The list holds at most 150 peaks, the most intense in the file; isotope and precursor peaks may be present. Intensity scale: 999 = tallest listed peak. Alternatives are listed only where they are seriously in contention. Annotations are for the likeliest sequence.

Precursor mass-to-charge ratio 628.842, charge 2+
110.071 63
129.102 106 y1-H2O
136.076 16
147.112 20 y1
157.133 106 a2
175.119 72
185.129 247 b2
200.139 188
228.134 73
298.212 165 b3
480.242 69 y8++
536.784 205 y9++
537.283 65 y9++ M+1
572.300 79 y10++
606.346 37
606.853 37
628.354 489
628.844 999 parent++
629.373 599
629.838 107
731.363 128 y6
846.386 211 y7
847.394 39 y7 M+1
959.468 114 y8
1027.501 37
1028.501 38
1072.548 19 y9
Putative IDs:
- LALIDGNRC[Carbamidomethyl]PK | 99%
Molecular formula: C53H93N17O16S
Monoisotopic mass: 1255.6707 Da
Share of listed intensity explained: 59%
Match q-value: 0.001
Source protein: Ribonuclease HII (rnhB, Q88MG6)
Protein's organism: Pseudomonas putida
Precursor neutral mass: 1255.669 Da
Order not fixed by the main ion series: G6-P10

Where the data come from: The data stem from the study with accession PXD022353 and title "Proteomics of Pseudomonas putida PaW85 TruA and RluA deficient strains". This one is from Pseudomonas putida KT2440. The sample: strain: PaW85 (KT2440 isogenic); material: whole cells; genotype: wild type; medium: M9 glucose + casamino acids; time: mid-log phase. Enzymatic digestion was performed using trypsin. The instrument was LTQ Orbitrap XL.